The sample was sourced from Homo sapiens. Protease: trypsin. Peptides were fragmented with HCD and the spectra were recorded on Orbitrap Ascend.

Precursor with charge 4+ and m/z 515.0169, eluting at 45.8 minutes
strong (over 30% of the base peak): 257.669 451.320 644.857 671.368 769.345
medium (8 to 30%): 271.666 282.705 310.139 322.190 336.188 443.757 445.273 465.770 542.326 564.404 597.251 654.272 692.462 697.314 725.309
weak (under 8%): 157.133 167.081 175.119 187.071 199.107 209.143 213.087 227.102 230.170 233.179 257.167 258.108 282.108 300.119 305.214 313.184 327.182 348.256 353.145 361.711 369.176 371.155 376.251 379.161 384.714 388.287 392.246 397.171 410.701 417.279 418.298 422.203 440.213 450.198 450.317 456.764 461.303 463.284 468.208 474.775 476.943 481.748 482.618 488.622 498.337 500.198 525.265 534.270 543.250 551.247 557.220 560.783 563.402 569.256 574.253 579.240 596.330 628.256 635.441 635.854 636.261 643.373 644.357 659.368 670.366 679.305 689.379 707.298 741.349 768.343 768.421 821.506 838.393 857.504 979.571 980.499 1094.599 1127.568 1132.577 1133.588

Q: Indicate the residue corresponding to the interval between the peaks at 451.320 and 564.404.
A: The residue matching the gap of 113.084 is leucine or isoleucine (L/I), residue mass 113.084.

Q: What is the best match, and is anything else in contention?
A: [TMTpro]-AS[Phospho]PEPPDSAEGALK[TMTpro] (almost certain, 99%)

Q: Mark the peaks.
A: y_1 = 451.320 | b_4 = 769.345 | b_4-98 = 671.368 | y_10^2 = 644.857 | y_2 = 564.404 | b_2-98 = 445.273 | int(PPDSAE) = 597.251 | int(PPD) = 310.139 | y_2^2 = 282.705 | y_4 = 692.462 | b_3-98 = 542.326 | int(PPDSA) = 468.208 | int(PPDS) = 397.171 | a_4 = 741.349 | tag ion = 305.214 | b_1 = 376.251 | b_2 = 543.250 | int(PDS) = 300.119 | int(PD) = 213.087 | y_3 = 635.441 | y_5 = 821.506 | int(EG) = 187.071 | int(PDS-18) = 282.108 | int(PE-28) = 199.107 | int(PE) = 227.102 | int(PDSAE) = 500.198 | y_10-18^2 = 635.854 | y_9^2 = 596.330 | int(AEG) = 258.108 | a_1 = 348.256 | b_5-98 = 768.421 | int(PDSA) = 371.155 | int(PDSAEG) = 557.220 | b_7-98 = 980.499 | y_7 = 979.571 | y_8 = 1094.599

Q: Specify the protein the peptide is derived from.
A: Probable E3 ubiquitin-protein ligase IRF2BPL (IRF2BPL, Q9H1B7), residues 546 to 559.

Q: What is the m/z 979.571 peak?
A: m/z 979.571 corresponds to y_7, i.e. the last 7 residues (SAEGALK), charge 1+.

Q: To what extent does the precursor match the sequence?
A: Theoretical m/z = 515.0167, thus error = +0.5 ppm.